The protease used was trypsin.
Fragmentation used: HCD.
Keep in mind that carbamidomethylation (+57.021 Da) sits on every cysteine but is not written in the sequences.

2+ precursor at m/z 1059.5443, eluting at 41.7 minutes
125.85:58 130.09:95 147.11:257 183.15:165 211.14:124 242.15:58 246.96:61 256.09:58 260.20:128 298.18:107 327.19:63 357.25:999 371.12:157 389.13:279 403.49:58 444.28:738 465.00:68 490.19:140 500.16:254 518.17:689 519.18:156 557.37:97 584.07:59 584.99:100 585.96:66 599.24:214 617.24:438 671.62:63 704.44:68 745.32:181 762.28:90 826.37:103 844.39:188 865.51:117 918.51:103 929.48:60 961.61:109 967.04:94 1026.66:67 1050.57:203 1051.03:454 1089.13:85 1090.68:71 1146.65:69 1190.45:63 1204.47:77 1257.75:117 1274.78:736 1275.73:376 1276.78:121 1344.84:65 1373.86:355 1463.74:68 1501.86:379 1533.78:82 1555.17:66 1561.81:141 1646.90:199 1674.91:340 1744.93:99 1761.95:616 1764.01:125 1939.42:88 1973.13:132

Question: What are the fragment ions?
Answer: {"147.11": "y1", "260.20": "y2", "357.25": "y3", "444.28": "y4", "557.37": "y5", "704.44": "y6", "1501.86": "y13", "389.13": "b4", "518.17": "b5", "617.24": "b6", "130.09": "y1-NH3", "256.09": "b3-H2O", "371.12": "b4-H2O", "500.16": "b5-H2O", "599.24": "b6-H2O", "826.37": "b8-H2O", "1051.03": "prec-NH3^2", "183.15": "int PI-CO", "211.14": "int PI"}

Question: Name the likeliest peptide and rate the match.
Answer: (+42.01)-SGSDEVQVGQQRTFISPIK
Certainty: near certain

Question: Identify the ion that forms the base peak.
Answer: The peak at m/z 357.25 belongs to y3, i.e. the last 3 residues (PIK), charge 1+.

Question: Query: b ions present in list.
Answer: b4, b5 and b6.

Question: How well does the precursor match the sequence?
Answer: The calculated value is m/z 1059.5449, and the resulting error is -0.6 ppm.